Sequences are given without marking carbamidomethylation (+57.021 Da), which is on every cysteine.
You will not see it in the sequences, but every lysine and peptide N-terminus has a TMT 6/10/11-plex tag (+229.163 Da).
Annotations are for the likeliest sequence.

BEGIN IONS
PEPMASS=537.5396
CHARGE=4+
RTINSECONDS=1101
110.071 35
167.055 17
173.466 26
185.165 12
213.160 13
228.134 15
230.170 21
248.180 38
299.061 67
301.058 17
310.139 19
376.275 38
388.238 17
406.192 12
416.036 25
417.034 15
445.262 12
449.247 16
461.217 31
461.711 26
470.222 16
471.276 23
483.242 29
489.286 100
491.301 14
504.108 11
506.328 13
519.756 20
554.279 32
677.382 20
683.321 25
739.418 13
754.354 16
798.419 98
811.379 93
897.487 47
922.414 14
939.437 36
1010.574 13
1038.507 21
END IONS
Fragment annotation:
ion	m/z
y5	483.24
y6	554.28
y7	683.32
y8	754.35
y9	811.38
y9++	406.19
y10	939.44
y10++	470.22
y11	1038.51
y11++	519.76
b2	388.24
b3	489.29
b6	798.42
b7	897.49
b8	1010.57
y10-NH3	922.41
y10-H2O++	461.22
y10-NH3++	461.71
b3-H2O	471.28
VL-CO internal	185.17
VL internal	213.16
VQ internal	228.13
PPD internal	310.14
immonium H	110.07
tag ion	230.17
Leading candidate: SATPPDVLVVQGAEAGGHGR (prob. 0.99)
Modified residues: only the fixed ones
Formula: C89[13C]4H152N27[15N]O30
Calculated monoisotopic mass: 2146.1334 Da
Mass error: -1.9 ppm
Intensity explained: 70%
Cleavages seen: 12 of 19
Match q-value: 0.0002
Organism: Chaetomium thermophilum
Residues the ladder does not order: S1-A2, P4-D6, G16-R20

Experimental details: The analysed material came from Thermochaetoides thermophila. Conditions of this sample: strain: CGMCC 3.17990; material: mycelium; medium: CCM medium; time: 3 days growth; temperature: 30, 50 and 55 °C mixed in one TMT set; fraction: 15. Protease used: trypsin. Acquired on Q Exactive Plus with HCD.